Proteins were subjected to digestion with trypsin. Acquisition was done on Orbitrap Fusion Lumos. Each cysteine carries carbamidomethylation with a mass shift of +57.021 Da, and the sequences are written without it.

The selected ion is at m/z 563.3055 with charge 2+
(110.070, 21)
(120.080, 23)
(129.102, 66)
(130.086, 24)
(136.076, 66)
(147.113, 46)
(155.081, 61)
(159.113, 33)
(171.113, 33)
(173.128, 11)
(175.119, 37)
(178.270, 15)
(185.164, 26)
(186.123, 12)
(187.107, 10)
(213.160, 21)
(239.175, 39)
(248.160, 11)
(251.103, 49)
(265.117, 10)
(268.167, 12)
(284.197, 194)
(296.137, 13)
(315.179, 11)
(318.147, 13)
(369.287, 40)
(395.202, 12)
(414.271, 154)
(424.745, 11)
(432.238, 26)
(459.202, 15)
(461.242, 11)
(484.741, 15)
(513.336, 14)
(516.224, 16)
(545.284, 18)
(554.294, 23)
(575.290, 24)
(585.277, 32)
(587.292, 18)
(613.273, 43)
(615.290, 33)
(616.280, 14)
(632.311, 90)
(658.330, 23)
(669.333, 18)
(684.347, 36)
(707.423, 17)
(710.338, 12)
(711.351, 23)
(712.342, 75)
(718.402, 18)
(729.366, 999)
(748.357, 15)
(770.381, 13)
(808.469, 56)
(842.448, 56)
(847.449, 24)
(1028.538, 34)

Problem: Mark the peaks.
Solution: y(1)+ +K at 147.113 | y(4)+ +PGL at 414.271 | y(5)+ +V at 513.336 | y(7)+ +GH at 707.423 | y(8)+ +T at 808.469 | y(10)+ +GY at 1028.538 | b(2)+ +PG at 155.081 | b(3)+ +Y at 318.147 | b(6)+ +TGH at 613.273 | b(7)+ +V at 712.342 | y(1)-H2O+ at 129.102 | y(1)-NH3+ at 130.086 | a(6)+ at 585.277 | a(7)+ at 684.347 | prec-H2O++ at 554.294 | PGL internal at 268.167 | TGH internal at 296.137 | TGHV internal at 395.202 | immonium H at 110.070 | immonium Y at 136.076

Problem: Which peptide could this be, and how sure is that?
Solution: PGYTGHVPGLK [99%]

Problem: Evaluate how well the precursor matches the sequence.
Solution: Calculated m/z 563.3062 implies an error of -1.2 ppm.

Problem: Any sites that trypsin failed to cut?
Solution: Zero.